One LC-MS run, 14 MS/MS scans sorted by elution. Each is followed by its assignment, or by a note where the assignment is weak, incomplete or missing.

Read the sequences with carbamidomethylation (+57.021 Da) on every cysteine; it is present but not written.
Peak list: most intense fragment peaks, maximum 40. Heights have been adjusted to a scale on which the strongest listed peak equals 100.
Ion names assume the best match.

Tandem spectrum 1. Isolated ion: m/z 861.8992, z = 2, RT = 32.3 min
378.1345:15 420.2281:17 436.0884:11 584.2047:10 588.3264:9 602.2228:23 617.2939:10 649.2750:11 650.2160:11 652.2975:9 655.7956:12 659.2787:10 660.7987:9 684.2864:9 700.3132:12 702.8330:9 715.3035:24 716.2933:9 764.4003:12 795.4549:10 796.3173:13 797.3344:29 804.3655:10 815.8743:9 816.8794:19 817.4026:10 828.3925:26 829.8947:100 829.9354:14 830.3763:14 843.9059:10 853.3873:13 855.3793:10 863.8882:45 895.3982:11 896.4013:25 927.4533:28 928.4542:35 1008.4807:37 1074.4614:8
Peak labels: 420.2281 y3; 796.3173 y6; 895.3982 y7; 1008.4807 y8; 378.1345 b3; 602.2228 b5; 715.3035 b6; 828.3925 b7; 927.4533 b8; 652.2975 b11^2+; 584.2047 b5-H2O; 829.8947 p-CH4SO^2+; 853.3873 p-NH3^2+
Top candidate: M[Oxidation]TESHLLVTCDCLK
How sure: 90%
Could also be: n/a

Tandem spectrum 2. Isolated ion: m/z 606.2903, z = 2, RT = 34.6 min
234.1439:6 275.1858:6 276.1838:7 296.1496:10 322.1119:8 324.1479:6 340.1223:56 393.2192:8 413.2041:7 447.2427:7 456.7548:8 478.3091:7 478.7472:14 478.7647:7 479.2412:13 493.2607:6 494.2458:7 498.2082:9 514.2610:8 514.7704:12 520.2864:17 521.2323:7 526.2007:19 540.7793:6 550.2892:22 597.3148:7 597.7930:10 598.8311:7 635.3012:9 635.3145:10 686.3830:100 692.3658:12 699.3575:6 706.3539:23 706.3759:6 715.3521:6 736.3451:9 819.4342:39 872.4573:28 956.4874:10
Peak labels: 686.3830 y6; 872.4573 y7; 340.1223 b3; 526.2007 b4; 736.3451 b6; 322.1119 b3-H2O; 498.2082 a4
Top candidate: SDHWPLSDVR
How sure: 90%
Could also be: n/a
Likely also present: IAAHLADFTPR/2 at m/z 606.33, with 393.2192 b4; 520.2864 y4; 635.3145 y5; 692.3658 b7; 819.4342 y7; 956.4874 y8

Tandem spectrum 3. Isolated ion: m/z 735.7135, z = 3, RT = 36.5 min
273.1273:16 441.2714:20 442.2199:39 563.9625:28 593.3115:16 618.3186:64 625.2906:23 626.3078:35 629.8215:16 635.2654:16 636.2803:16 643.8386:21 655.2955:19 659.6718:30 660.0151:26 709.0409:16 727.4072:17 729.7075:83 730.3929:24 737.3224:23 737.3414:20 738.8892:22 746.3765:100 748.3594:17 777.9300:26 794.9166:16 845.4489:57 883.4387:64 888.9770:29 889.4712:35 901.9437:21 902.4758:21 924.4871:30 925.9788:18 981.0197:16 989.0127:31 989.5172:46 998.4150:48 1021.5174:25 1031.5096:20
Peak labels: 618.3186 y5; 746.3765 y6; 883.4387 y7; 442.2199 y7^2+; 845.4489 y15^2+; 888.9770 y16^2+; 924.4871 y17^2+; 989.0127 y18^2+; 659.6718 y18^3+; 1021.5174 b10; 730.3929 b14^2+; 901.9437 b17^2+; 748.3594 b7-H2O; 729.7075 p-H2O^3+; 889.4712 y16^2+ 13C; 989.5172 y18^2+ 13C
Top candidate: EVEASHLALATSIHQSQLDR
How sure: 90%
Could also be: n/a

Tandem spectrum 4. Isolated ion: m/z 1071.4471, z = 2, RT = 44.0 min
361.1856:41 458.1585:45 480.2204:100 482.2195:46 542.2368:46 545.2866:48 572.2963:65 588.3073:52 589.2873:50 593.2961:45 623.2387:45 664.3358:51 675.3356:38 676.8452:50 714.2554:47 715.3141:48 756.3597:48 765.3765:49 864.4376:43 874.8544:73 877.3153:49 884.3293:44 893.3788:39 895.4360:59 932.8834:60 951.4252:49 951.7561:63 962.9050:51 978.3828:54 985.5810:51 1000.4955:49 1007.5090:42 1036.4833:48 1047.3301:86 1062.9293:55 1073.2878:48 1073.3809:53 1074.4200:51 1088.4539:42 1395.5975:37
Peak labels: 480.2204 y4; 593.2961 y5; 664.3358 y6; 765.3765 y7; 932.8834 y15^2+; 714.2554 b6; 877.3153 b7; 1062.9293 p-NH3^2+
Top candidate: GYGFCEYQDQETALSAM[Oxidation]R
How sure: 90%
Could also be: n/a

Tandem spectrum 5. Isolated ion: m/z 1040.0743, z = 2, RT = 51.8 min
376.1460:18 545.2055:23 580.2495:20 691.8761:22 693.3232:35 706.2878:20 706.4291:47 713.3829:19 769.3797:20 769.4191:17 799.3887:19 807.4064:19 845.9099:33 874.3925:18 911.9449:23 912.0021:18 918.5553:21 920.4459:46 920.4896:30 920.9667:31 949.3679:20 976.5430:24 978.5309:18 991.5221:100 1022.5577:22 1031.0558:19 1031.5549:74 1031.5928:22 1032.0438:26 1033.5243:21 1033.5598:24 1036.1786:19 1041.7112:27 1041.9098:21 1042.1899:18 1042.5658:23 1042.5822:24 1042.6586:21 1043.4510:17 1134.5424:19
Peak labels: 706.4291 y6; 912.0021 y16^2+; 580.2495 b5; 693.3232 b6; 1033.5598 b9; 1031.0558 p-H2O^2+; 1031.5549 p-NH3^2+
Top candidate: QQAHDLLINKPDGTFLLR
How sure: 90%
Could also be: n/a

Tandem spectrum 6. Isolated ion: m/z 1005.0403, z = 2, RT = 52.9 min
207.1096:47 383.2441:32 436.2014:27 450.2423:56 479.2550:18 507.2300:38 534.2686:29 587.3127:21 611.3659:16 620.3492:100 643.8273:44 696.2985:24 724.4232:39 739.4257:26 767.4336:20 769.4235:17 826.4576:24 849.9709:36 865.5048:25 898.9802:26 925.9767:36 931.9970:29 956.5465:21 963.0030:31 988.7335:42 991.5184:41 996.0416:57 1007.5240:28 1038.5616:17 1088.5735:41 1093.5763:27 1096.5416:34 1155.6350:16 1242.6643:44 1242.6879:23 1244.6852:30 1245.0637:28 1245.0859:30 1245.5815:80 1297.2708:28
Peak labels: 383.2441 y3; 724.4232 y6; 1155.6350 y11; 1242.6643 y12; 450.2423 b4; 620.3492 b6; 767.4336 b7; 931.9970 b18^2+; 1038.5616 y10-H2O; 739.4257 a7; 996.0416 p-H2O^2+
Top candidate: VNVHGIFSVSSASLVEVHK
How sure: 90%
Could also be: n/a

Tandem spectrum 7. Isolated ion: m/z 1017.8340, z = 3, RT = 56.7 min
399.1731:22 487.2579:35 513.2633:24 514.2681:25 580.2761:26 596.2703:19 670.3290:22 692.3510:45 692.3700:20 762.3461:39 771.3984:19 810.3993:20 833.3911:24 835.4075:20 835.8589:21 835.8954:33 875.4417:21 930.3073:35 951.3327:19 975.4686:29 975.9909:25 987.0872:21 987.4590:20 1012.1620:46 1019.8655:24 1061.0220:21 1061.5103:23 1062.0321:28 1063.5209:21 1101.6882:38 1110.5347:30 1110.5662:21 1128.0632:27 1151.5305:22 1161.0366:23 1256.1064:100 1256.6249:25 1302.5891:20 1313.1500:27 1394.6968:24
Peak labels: 487.2579 y4; 771.3984 y8; 692.3510 y14^2+; 1061.0220 y21^2+; 1110.5662 y22^2+; 1256.1064 y25^2+; 875.4417 y26^3+; 580.2761 b5-H2O; 1012.1620 p-NH3^3+
Top candidate: YTYLGYAVTAGHFSHPSTIDVVGGAPQDK
How sure: 60%
Could also be: n/a

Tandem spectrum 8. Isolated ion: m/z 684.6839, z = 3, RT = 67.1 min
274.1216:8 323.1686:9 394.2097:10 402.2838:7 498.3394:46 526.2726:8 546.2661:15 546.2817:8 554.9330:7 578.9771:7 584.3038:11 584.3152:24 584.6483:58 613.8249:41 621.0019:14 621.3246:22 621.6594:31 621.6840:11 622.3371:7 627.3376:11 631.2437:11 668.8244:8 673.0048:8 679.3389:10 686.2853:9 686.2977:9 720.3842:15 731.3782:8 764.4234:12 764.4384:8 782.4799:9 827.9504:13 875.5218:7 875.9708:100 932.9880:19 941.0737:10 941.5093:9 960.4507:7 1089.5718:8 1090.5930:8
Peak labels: 498.3394 y4; 1089.5718 y9; 613.8249 y10^2+; 875.9708 y15^2+; 584.3152 y15^3+; 274.1216 a2
Top candidate: [Acetyl]-MQPQSVLHSGYFHPLLR
How sure: 90%
Could also be: n/a

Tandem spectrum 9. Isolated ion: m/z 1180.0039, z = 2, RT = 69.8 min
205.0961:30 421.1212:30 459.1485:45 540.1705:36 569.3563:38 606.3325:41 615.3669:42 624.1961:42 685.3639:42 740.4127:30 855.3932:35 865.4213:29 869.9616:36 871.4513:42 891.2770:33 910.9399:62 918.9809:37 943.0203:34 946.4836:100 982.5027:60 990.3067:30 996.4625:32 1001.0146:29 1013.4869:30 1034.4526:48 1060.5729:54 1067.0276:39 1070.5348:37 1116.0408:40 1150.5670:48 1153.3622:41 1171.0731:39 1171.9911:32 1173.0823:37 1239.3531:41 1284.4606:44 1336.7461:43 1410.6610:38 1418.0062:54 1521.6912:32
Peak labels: 946.4836 y8; 685.3639 y11^2+; 990.3067 b8; 1153.3622 b9
Top candidate: EYDCYGDSYFIDTDLNQLK
How sure: 60%
Could also be: n/a

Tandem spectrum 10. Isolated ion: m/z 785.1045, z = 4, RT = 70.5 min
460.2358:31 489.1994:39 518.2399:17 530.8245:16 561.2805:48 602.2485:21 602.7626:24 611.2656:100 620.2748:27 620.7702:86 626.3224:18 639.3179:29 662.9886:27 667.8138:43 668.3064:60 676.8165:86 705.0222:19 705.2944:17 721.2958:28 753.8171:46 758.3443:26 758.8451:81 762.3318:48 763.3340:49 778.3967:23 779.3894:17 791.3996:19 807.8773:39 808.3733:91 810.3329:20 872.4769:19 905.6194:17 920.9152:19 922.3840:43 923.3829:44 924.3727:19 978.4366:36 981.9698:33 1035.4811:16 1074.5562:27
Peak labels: 460.2358 y4; 561.2805 y5; 922.3840 y8; 1035.4811 y9; 518.2399 y9^2+; 762.3318 y13^2+; 620.2748 b11^2+; 676.8165 b12^2+; 758.3443 b13^2+; 807.8773 b14^2+; 920.9152 b16^2+; 978.4366 b17^2+; 705.2944 y12-NH3^2+; 753.8171 y13-NH3^2+; 611.2656 b11-H2O^2+; 667.8138 b12-H2O^2+; 668.3064 b12-NH3^2+; 489.1994 internal-PEDF; 923.3829 y8 13C
Top candidate: RPDHPDFDASTLYVPEDFLNSCTPGMR
How sure: 90%
Could also be: n/a

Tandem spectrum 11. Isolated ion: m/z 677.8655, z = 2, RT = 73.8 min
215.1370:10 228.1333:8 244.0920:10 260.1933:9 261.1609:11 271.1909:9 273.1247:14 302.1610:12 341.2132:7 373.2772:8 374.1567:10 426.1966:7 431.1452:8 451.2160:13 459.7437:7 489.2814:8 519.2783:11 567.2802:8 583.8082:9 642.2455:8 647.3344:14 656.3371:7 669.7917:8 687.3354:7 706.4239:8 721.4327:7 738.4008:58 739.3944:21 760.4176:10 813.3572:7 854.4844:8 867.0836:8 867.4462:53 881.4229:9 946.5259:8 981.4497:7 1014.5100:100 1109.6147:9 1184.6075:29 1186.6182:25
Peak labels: 260.1933 y2; 373.2772 y3; 738.4008 y6; 867.4462 y7; 1014.5100 y8; 1184.6075 y10; 228.1333 b3; 341.2132 b4; 583.8082 y10-H2O^2+
Top candidate: AVGLFESYDLLK
How sure: 99%
Could also be: n/a

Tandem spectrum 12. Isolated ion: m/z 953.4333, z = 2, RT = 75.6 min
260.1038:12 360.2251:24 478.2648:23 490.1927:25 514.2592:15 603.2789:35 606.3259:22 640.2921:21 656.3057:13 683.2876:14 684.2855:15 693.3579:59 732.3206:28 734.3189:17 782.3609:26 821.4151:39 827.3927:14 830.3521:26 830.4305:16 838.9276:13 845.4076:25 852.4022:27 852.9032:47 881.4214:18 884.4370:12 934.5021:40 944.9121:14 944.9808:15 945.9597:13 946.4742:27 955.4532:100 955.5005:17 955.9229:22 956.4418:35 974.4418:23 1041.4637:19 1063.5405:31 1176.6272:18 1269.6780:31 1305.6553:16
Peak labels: 683.2876 y6; 782.3609 y7; 881.4214 y8; 830.3521 y14^2+; 360.2251 b3; 944.9121 p-NH3^2+
Top candidate: FVLMQDMCVVCGSFGR
How sure: 90%
Could also be: n/a

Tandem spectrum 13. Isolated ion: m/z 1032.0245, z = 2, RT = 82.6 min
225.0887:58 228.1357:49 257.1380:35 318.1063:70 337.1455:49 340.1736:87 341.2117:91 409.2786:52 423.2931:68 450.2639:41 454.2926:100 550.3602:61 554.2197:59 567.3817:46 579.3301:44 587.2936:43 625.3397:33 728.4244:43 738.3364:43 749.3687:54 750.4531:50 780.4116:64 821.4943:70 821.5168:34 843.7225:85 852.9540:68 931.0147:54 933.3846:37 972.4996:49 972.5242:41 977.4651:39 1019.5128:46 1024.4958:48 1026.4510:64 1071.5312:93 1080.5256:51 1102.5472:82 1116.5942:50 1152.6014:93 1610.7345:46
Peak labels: 341.2117 b3; 567.3817 b5; 972.4996 b8; 550.3602 b5-NH3
Top candidate: LQVLLNCMTEIYYQFK
How sure: 45%
Could also be: KPRGKMSSYAFFVQTCR [10%]
Different peptides fit this precursor.

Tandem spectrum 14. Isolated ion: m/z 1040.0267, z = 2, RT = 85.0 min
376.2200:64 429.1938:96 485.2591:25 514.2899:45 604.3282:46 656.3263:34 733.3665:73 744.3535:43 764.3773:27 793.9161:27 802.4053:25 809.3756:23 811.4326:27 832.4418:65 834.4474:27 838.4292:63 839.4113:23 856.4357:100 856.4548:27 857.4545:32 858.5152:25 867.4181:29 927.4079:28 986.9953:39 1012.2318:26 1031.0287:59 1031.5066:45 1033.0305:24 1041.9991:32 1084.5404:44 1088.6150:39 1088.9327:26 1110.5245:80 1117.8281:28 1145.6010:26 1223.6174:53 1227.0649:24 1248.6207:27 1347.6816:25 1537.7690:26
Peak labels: 376.2200 y3; 604.3282 y5; 733.3665 y6; 832.4418 y7; 1110.5245 y9; 1223.6174 y10; 1537.7690 y13; 429.1938 b4; 656.3263 b6; 856.4357 b8; 1084.5404 b10; 838.4292 b8-H2O; 839.4113 b8-NH3; 1031.0287 p-H2O^2+; 1031.5066 p-NH3^2+
Top candidate: LADEINSIIDYVEDIQTK
How sure: 99%
Could also be: n/a

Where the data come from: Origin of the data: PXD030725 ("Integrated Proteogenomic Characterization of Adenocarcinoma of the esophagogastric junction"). The sample material stems from Homo sapiens. Recorded for this sample: material: esophagogastric junction tissue. The protease here was trypsin. The measurements were made on autoflex.